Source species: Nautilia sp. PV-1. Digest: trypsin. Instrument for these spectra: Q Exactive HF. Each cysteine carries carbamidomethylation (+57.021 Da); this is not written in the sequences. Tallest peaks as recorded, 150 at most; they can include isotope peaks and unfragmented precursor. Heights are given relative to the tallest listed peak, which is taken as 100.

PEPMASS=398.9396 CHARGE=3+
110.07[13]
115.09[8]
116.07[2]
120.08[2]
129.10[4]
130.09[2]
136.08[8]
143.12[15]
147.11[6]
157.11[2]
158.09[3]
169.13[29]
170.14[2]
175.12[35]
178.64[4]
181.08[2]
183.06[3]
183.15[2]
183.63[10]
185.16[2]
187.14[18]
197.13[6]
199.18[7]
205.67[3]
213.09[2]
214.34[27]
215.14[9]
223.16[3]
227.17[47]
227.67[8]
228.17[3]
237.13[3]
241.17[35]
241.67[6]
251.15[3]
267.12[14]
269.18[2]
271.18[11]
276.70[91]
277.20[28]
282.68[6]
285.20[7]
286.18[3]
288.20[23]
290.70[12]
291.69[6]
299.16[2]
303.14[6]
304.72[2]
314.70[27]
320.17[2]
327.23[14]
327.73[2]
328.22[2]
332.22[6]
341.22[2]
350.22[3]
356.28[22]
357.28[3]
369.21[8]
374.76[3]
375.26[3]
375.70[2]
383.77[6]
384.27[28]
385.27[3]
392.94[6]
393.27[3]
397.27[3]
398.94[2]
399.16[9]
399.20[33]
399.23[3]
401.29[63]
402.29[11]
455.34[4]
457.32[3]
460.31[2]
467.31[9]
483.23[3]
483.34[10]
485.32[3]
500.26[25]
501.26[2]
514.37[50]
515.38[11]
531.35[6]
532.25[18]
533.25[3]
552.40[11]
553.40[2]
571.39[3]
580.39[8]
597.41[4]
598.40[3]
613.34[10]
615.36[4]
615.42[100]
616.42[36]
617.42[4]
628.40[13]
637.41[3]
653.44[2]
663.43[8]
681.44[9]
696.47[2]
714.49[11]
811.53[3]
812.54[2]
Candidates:
1. RKVPVTILLR 99%
Modified residues: none
Theoretical neutral mass: 1193.7972 Da
Mass error: -0.2 ppm
Explained intensity: 52%
Backbone bonds with an ion: 8 of 9
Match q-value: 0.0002
Order taken from the database: R1-K2
Ion assignments: 175.12: y1, 288.20: y2, 401.29: y3, 514.37: y4, 615.42: y5, 714.49: y6, 811.53: y7, 285.20: b2, 384.27: b3, 241.17: b4^2, 580.39: b5, 290.70: b5^2, 681.44: b6, 341.22: b6^2, 157.11: y1-H2O, 158.09: y1-NH3, 271.18: y2-NH3, 597.41: y5-H2O, 696.47: y6-H2O, 397.27: y7-H2O^2, 183.63: b3-H2O^2, 663.43: b6-H2O, 332.22: b6-H2O^2, 356.28: a3, 552.40: a5, 653.44: a6, 392.94: precursor-H2O^3, 398.94: precursor^3, 169.13: VP-CO internal, 187.14: TI-CO internal, 197.13: VP internal, 215.14: TI internal, 328.22: TIL internal, 170.14: VP-CO internal+i, 241.67: b4^2+i, 357.28: a3+i, 385.27: b3+i, 393.27: precursor-H2O^3+i, 402.29: y3+i, 515.38: y4+i, 553.40: a5+i, 616.42: y5+i, 617.42: y5+2i, 812.54: y7+i